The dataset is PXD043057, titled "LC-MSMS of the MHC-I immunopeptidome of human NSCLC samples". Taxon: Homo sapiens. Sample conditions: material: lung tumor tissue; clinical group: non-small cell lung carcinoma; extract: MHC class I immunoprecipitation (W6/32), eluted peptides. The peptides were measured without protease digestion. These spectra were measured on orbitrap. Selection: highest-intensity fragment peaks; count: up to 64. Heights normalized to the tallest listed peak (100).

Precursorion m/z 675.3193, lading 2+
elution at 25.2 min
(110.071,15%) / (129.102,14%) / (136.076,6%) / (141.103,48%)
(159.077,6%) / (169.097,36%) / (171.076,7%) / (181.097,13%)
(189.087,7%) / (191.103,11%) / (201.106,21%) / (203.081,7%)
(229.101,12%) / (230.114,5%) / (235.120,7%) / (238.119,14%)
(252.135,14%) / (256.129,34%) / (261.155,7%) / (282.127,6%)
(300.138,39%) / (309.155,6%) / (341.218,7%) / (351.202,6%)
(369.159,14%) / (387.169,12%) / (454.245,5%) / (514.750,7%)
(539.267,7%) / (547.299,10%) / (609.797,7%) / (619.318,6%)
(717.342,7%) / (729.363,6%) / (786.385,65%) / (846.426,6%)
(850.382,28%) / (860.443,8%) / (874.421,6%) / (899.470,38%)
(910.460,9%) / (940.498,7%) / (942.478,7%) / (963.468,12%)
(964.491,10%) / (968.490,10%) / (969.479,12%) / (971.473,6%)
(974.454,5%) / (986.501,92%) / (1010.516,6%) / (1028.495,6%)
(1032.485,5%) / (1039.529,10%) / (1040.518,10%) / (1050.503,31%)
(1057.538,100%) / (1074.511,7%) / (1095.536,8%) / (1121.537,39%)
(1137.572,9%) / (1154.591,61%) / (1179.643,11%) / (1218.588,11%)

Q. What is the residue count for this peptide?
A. Number of residues: 13.

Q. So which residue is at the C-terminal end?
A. Residue: alanine (A).

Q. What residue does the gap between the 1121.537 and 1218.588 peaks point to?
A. The observed gap, 97.051, agrees with the residue mass of proline (P), 97.053.

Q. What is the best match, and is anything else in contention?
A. MPASLGRM[Oxidation]NQGTA (firm)

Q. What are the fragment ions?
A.
191.103 y2
201.106 a2
229.101 b2
230.114 y3-H2O
238.119 int(PAS-H2O)
256.129 int(PAS)
282.127 b3-H2O
300.138 b3
369.159 b4-H2O
387.169 b4
539.267 b6-H2O
609.797 y12^2
729.363 y7-CH4SO
786.385 y8-CH4SO
850.382 y8
899.470 y9-CH4SO
910.460 b9-CH4SO
963.468 y9
974.454 b9
986.501 y10-CH4SO
1032.485 y10-H2O
1050.503 y10
1057.538 y11-CH4SO
1095.536 b11-CH4SO
1121.537 y11
1154.591 y12-CH4SO
1218.588 y12

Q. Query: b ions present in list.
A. b2, b3, b4 and b9.

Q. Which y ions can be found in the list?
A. y2, y8, y9, y10, y11 and y12.

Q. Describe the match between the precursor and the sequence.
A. The calculated m/z comes out at 675.3187, for an error of +1.0 ppm.

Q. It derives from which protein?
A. Matrin-3 (MATR3, P43243), residues 38 to 50.